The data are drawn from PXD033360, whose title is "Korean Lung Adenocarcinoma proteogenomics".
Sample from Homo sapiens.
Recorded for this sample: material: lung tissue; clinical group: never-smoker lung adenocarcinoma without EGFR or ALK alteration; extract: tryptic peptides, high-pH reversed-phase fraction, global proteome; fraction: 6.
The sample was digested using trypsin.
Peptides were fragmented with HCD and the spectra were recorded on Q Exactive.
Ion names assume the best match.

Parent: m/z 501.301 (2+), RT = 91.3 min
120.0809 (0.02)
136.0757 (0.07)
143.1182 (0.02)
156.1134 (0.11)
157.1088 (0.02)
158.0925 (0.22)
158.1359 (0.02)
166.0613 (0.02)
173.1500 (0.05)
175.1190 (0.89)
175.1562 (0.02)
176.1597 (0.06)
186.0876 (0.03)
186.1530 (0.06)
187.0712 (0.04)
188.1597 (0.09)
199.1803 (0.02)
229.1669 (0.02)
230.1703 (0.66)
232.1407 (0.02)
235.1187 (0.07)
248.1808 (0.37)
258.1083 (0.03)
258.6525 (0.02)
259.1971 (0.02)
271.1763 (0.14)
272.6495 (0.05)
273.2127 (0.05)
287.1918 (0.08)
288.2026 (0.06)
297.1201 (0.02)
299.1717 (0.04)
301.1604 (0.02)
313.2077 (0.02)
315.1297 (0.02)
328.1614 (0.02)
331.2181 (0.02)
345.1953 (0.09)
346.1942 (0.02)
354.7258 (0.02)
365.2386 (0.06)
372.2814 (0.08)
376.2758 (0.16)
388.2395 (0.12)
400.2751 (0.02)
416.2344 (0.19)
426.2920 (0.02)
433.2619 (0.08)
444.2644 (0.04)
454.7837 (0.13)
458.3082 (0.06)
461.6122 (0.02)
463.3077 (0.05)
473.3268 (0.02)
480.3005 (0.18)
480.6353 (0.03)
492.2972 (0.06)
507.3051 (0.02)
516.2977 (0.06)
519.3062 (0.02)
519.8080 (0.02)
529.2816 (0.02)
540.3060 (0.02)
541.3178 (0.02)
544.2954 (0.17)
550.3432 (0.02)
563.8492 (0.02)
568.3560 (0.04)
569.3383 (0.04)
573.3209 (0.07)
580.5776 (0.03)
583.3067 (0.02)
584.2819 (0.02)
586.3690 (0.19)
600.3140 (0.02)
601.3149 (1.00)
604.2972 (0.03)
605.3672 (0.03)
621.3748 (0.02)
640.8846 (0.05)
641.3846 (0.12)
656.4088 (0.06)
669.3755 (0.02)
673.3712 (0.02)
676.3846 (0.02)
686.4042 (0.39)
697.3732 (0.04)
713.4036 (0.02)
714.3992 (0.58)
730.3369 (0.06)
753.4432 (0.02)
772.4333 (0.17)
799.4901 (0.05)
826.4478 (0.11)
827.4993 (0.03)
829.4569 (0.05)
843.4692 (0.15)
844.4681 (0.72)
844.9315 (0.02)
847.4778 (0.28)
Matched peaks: 157.1088 (y1-18), 158.0925 (y1-17), 175.1190 (y1), 186.0876 (internal QG), 230.1703 (tag ion), 258.1083 (internal EQ), 259.1971 (a1), 271.1763 (y2-17), 287.1918 (b1), 288.2026 (y2), 297.1201 (internal EQG-18), 299.1717 (internal QGL), 315.1297 (internal EQG), 388.2395 (a2), 416.2344 (b2), 458.3082 (y4), 492.2972 (prec-18^2), 516.2977 (a3), 544.2954 (b3), 569.3383 (y5-17), 573.3209 (a4), 583.3067 (b4-18), 584.2819 (b4-17), 586.3690 (y5), 601.3149 (b4), 686.4042 (a5), 697.3732 (b5-17), 714.3992 (b5)
Leading candidate: [+229.1629]-GEQGLLR - 0.98
Modified residues: a TMT 6/10/11-plex tag on the N-terminus; Chemical formula: C40[13C]4H77N12[15N]O13; Calculated mass: 1000.5868 Da; Cleavages seen: 6 of 6; Measured neutral mass: 1000.587 Da; Residues whose order the peaks leave open: none